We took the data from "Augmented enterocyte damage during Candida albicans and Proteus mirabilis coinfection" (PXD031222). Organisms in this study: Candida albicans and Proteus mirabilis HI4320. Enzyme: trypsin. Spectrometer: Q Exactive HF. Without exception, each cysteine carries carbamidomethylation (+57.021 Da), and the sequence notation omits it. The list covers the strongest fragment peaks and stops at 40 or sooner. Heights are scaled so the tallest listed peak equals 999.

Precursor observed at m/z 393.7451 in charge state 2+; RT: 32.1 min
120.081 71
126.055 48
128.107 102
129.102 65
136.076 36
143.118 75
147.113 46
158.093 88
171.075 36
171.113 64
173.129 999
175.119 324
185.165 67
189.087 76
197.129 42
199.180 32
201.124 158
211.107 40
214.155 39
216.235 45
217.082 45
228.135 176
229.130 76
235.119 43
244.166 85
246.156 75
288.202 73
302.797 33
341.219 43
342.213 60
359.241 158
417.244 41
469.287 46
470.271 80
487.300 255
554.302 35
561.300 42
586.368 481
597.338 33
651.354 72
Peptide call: SIVQIAR
Confidence: secure, 99%
PTMs: none | Elemental formula: C34H63N11O10 | Calculated mass: 785.4759 Da | Precursor error: -0.4 ppm | Protein's organism: Proteus mirabilis | Neutral mass: 785.476 Da | Residues the ladder does not order: S1-I2
Peak assignments:
ion	m/z
y1 +R	175.119
y2 +A	246.156
y3 +I	359.241
y4 +Q	487.300
y5 +V	586.368
b2 +SI	201.124
y1-NH3	158.093
y2-NH3	229.130
y3-NH3	342.213
y4-H2O	469.287
y4-NH3	470.271
a2	173.129
int. VQ	228.135
int. IVQ	341.219